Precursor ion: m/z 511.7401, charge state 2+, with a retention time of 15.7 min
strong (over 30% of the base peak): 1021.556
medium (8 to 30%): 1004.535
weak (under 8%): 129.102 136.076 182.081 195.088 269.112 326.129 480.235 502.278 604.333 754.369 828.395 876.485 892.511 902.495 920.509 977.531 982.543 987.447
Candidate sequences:
  GHMKATQSY (strong, 90%)
Elemental formula: C43H67N13O14S
Precursor mass error: +0.5 ppm
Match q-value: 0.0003
Protein match: YLP motif-containing protein 1 (YLPM1, P49750)
Protein's organism: Homo sapiens
Measured neutral mass: 1021.466 Da
Residues the ladder does not order: G1-H2, K4-Q7
Fragment annotation: 136.076 = imm Y, 182.081 = y1, 195.088 = b2, 269.112 = y2, 326.129 = b3, 754.369 = b7, 828.395 = y7

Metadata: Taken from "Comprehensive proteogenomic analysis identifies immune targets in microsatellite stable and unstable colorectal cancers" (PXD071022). Species: Homo sapiens. Experimental condition: material: primary tumor tissue (colon); clinical group: colorectal adenocarcinoma; extract: HLA class I peptides (W6/32 immunoprecipitation). Protease digestion: not performed. Recorded on Orbitrap Ascend.